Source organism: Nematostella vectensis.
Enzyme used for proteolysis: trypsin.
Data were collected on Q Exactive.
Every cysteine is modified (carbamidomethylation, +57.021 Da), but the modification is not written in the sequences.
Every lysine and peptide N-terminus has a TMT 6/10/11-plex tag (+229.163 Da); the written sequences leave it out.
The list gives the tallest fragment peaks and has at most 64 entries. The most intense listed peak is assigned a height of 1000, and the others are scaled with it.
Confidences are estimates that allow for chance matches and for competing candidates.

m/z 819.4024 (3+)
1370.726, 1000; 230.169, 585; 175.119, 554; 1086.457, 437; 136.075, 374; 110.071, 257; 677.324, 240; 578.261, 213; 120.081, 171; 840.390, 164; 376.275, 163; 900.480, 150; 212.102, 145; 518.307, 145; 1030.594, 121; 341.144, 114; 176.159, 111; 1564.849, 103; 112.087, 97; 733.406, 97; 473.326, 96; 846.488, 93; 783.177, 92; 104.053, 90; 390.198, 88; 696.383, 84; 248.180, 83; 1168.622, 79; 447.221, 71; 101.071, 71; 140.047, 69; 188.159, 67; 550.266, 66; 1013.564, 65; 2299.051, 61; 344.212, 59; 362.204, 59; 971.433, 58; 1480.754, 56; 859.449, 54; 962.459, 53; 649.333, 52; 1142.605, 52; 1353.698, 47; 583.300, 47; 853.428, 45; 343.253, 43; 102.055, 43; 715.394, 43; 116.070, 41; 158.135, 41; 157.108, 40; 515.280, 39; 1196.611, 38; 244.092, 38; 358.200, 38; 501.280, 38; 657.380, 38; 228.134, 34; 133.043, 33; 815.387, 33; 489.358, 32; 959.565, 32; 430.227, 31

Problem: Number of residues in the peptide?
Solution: The peptide is 18 residues long.

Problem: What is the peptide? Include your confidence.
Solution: CGMVYMDPNELGWRPFVR
Match probability: 99%
Competing matches: none

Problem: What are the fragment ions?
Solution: 102.055: immonium E | 104.053: immonium M | 112.087: immonium R-NH3 | 120.081: immonium F | 133.043: immonium C(cam) | 136.075: immonium Y | 157.108: y1-H2O+ | 175.119: y1+ | 212.102: internal-PN | 230.169: whole tag | 244.092: internal-NE | 341.144: internal-PNE | 362.204: a1+ | 390.198: b1+ | 447.221: b2+ | 501.280: y4-NH3+ | 518.307: y4+ | 550.266: a3+ | 578.261: b3+ | 649.333: a4+ | 657.380: y5-NH3+ | 677.324: b4+ | 840.390: b5+ | 900.480: y7-NH3+ | 971.433: b6+ | 1013.564: y8-NH3+ | 1030.594: y8+ | 1086.457: b7+ | 1142.605: y9-NH3+ | 1353.698: y11-NH3+ | 1370.726: y11+

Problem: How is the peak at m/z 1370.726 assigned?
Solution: The m/z 1370.726 peak is y11+, meaning the last 11 residues (PNELGWRPFVR), charge 1+.

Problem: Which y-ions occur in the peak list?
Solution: y1, y4, y8 and y11.